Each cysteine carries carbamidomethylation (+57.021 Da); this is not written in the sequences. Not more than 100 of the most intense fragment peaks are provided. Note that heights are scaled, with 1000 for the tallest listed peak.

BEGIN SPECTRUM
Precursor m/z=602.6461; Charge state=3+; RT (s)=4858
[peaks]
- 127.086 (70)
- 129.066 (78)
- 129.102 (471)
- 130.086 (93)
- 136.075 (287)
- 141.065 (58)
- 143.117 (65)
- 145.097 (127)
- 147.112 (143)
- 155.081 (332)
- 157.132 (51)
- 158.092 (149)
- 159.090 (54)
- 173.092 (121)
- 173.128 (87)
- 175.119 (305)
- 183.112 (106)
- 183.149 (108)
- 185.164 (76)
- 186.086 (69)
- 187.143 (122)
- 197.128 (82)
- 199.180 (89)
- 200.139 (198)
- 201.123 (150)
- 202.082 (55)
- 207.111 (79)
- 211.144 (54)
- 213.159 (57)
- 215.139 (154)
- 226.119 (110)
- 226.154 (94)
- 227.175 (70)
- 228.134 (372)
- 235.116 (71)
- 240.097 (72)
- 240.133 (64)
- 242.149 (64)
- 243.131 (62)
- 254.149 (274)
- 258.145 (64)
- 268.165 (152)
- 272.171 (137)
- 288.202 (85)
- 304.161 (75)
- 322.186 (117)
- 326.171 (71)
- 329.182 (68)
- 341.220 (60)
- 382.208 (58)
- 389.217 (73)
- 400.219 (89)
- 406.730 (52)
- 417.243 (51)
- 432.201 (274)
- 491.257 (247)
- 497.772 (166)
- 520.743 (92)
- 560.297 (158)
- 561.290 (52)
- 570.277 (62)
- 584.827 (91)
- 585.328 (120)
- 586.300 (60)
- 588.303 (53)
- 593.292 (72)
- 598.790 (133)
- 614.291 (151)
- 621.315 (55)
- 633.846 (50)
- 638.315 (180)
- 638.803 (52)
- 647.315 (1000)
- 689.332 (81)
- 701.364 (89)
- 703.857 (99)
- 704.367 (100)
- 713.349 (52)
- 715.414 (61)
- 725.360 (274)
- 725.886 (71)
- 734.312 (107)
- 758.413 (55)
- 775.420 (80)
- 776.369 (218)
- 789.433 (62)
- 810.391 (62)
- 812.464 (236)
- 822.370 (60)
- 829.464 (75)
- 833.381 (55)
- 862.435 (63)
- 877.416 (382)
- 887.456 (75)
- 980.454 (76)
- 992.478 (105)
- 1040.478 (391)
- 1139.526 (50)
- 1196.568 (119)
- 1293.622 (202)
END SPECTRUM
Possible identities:
1) ATLNLPGVYTSEKPCR (confidence 99%)
PTMs: only the fixed ones | Elemental formula: C78H128N22O25S | Theoretical neutral mass: 1804.9142 Da | Error: +1.3 ppm | Matched intensity: 43% | Bonds covered: 12 of 15 | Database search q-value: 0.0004 | Taxon: Mus musculus | Neutral mass: 1804.916 Da | Order taken from the database: A1-T2, L3-N4, P14-C15
Fragment assignments: imm. Y = 136.075, a2 = 145.097, b2-H2O = 155.081, y1-NH3 = 158.092, b2 = 173.092, y1 = 175.119, PGV internal = 254.149, b3-H2O = 268.165, TLN internal = 329.182, LNL internal = 341.220, b4-H2O = 382.208, b4 = 400.219, y3 = 432.201, y8++ = 520.743, y4 = 560.297, y9++ = 570.277, y10++ = 598.790, y11-H2O++ = 638.315, y11-NH3++ = 638.803, y11++ = 647.315, y5 = 689.332, y12++ = 703.857, y6 = 776.369, y7 = 877.416, y8 = 1040.478, y10 = 1196.568, y11 = 1293.622

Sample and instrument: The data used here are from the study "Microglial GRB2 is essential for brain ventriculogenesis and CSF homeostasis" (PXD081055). Species: Mus musculus. The sample: material: whole brain; genotype: microglia-specific Grb2 knockout (Cx3cr1-Cre Grb2 fl/fl); health: hydrocephalus. Digest: trypsin. Data were collected with HCD fragmentation on Q Exactive Plus.